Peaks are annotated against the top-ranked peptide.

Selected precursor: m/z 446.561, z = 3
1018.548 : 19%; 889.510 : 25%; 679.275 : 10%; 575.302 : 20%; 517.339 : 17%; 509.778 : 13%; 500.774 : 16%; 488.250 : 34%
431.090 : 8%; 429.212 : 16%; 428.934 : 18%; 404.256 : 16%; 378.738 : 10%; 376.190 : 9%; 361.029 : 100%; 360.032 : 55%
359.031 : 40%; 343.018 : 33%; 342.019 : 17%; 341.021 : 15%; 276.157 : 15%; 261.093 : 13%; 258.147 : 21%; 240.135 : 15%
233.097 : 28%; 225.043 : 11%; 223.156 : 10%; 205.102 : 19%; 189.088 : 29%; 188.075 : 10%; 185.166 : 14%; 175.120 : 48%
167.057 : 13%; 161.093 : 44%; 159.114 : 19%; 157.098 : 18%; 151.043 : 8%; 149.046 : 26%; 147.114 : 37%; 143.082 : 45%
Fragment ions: 147.114 = y1 | 276.157 = y2 | 404.256 = y3 | 517.339 = y4 | 889.510 = y7 | 1018.548 = y8 | 509.778 = y8²⁺ | 575.302 = y9²⁺ | 189.088 = b2 | 258.147 = y2-H2O | 378.738 = y6-H2O²⁺ | 500.774 = y8-H2O²⁺ | 161.093 = a2
Top hit: STMEDEKLKEK
Conf.: confident, 99%
Mods: none
Formula: C55H96N14O22S
Calculated monoisotopic mass: 1336.6544 Da
Matched intensity: 30%
Cleavages seen: 7 of 10
Precursor neutral mass: 1336.661 Da

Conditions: The sample was obtained from Bombyx mori. Experimental condition: material: whole animal; time: egg, freshly laid (white); stage: egg. Proteins were cut into peptides with trypsin. The mass spectrometer used was Orbitrap Exploris 480, with HCD as the fragmentation method.